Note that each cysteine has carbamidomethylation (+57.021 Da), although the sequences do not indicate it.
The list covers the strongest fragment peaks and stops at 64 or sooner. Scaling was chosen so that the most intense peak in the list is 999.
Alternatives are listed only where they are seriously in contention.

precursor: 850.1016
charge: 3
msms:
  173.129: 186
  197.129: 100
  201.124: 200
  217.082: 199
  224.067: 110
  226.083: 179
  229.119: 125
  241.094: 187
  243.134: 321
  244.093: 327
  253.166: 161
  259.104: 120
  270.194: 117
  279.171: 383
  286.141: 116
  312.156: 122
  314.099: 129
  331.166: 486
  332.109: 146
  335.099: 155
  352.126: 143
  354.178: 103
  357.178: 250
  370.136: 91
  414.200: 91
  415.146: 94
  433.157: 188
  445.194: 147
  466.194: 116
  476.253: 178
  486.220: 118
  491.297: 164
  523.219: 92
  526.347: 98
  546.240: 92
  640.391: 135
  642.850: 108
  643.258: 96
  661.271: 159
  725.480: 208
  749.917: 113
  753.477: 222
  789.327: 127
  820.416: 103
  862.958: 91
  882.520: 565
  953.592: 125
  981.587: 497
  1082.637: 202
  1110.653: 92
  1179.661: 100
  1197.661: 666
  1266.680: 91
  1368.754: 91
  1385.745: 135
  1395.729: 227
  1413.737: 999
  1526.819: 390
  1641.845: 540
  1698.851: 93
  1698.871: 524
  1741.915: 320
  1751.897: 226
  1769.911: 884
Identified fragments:
279.171 y2 +LF
270.194 b2 +LR
526.347 b4 +KQ
640.391 b5 +N
753.477 b6 +I
882.520 b7 +E
981.587 b8 +V
491.297 b8++
1082.637 b9 +T
1197.661 b10 +D
642.850 b11++ +S
1413.737 b12 +E
1526.819 b13 +I
1641.845 b14 +D
1698.871 b15 +G
1769.911 b16 +A
253.166 b2-NH3
1179.661 b10-H2O
1266.680 b11-H2O
1395.729 b12-H2O
1751.897 b16-H2O
725.480 a6
953.592 a8
1385.745 a12
1741.915 a16
173.129 int(VT-CO)
201.124 int(VT)
217.082 int(TD)
226.083 int(EN-H2O)
229.119 int(EV)
241.094 int(NGS-H2O)
243.134 int(IE)
244.093 int(EN)
259.104 int(NGS)
286.141 int(IDG)
314.099 int(DSE-H2O)
332.109 int(DSE)
357.178 int(NIE)
414.200 int(IENG)
433.157 int(TDSE)
445.194 int(EVTD)
What it could be:
* LRKQNIEVTDSEIDGAIENGSLF: 99%
Modifications: none | Formula: C109H178N30O40 | Calculated mass: 2547.2817 Da | Precursor mass error: +0.5 ppm | Cleavages seen: 15 of 22 | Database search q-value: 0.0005 | Neutral mass: 2547.283 Da | Residues the ladder does not order: L1-R2, K3-Q4, I17-S21, L22-F23

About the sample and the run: The sample under study is from Caenorhabditis elegans. Sample conditions: strain: syp-4::ha(ie29); gfp::cosa-1(meIs8); genotype: HA-tagged SYP-4, GFP-tagged COSA-1; material: meiotic nuclei from germline; time: young adult (48 hours after L1); medium: peptone-enriched nematode growth medium with E. coli OP50; treatment: bait: anti-HA antibody (SYP-4::HA); extract: anti-HA immunoprecipitation, in-gel digestion. Digest: chymotrypsin.